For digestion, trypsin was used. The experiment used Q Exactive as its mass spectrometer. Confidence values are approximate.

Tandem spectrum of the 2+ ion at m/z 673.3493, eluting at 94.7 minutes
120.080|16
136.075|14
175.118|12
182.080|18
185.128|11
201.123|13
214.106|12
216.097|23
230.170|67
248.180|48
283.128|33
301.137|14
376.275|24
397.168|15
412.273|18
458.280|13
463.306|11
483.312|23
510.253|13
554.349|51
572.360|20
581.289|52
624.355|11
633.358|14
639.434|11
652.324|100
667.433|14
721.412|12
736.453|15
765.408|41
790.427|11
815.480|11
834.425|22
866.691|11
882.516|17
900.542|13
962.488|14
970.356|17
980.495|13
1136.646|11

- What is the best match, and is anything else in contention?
  1. [+229.1629]-S[+79.9663]LAALSQIAY: almost certain, 99%

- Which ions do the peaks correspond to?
  136.08 [Y immonium], 182.08 [y1+], 185.13 [internal LA], 201.12 [internal LS], 216.10 [internal SQ], 230.17 [whole tag], 397.17 [b1+], 412.27 [b2-H3PO4+], 483.31 [b3-H3PO4+], 510.25 [b2+], 554.35 [b4-H3PO4+], 581.29 [b3+], 624.36 [precursor-H3PO4++], 652.32 [b4+], 667.43 [b5-H3PO4+], 765.41 [b5+], 834.43 [b6-H2O+], 882.52 [b7-H3PO4+], 962.49 [b7-H2O+], 980.50 [b7+]

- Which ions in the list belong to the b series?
  b1, b2, b3, b4, b5 and b7.

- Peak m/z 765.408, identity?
  The ion b5+ gives the peak at m/z 765.408; it corresponds to the first 5 residues (SLAAL), charge 1+.